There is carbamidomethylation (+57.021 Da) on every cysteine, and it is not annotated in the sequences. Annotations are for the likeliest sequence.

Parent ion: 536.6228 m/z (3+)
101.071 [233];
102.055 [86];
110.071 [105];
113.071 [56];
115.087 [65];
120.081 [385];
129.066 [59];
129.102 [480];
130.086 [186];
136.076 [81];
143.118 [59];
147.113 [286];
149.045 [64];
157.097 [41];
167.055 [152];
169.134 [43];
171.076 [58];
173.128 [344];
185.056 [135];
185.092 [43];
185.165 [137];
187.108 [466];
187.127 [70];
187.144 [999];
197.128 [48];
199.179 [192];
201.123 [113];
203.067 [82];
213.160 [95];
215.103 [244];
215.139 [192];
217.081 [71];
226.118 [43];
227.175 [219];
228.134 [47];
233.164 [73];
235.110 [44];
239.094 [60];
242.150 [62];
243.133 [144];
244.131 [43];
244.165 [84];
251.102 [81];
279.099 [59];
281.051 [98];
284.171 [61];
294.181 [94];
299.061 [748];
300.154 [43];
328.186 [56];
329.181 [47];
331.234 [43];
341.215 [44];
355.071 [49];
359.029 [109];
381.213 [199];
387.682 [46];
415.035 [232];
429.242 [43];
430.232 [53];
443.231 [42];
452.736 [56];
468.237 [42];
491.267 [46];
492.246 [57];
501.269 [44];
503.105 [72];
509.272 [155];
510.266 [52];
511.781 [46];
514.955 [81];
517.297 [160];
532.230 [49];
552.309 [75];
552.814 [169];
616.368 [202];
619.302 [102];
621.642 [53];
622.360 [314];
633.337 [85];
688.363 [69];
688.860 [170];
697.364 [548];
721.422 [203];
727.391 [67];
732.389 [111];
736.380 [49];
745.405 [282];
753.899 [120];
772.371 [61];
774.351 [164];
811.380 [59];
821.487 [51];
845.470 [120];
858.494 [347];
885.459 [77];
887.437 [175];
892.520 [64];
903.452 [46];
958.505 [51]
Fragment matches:
  147.113 y1
  294.181 y2
  381.213 y3
  509.272 y4
  622.360 y5
  721.422 y6
  633.337 y10++
  697.364 y11++
  753.899 y12++
  215.139 b2
  774.351 b6
  387.682 b6++
  887.437 b7
  129.102 y1-H2O
  130.086 y1-NH3
  492.246 y4-NH3
  688.363 y11-H2O++
  197.128 b2-H2O
  187.144 a2
  329.181 int(LQS)
  341.215 int(VLQ)
  101.071 Imm-Q
  120.081 Imm-F
Shortlist: {"TLQRDCLVLQSFK": "secure, 99%"}
Mods: only the fixed ones | Theoretical neutral mass: 1606.8501 Da | Matched intensity: 38% | Measured neutral mass: 1606.847 Da | Residues the ladder does not order: R4-C6

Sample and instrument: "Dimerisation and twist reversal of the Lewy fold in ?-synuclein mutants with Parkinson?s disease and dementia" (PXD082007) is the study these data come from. Sample organism: Homo sapiens. Recorded for this sample: material: brain; extract: sarkosyl-insoluble fraction; method: label-free LC-MS/MS, Q Exactive Plus. Protease: trypsin. The fragmentation method was HCD.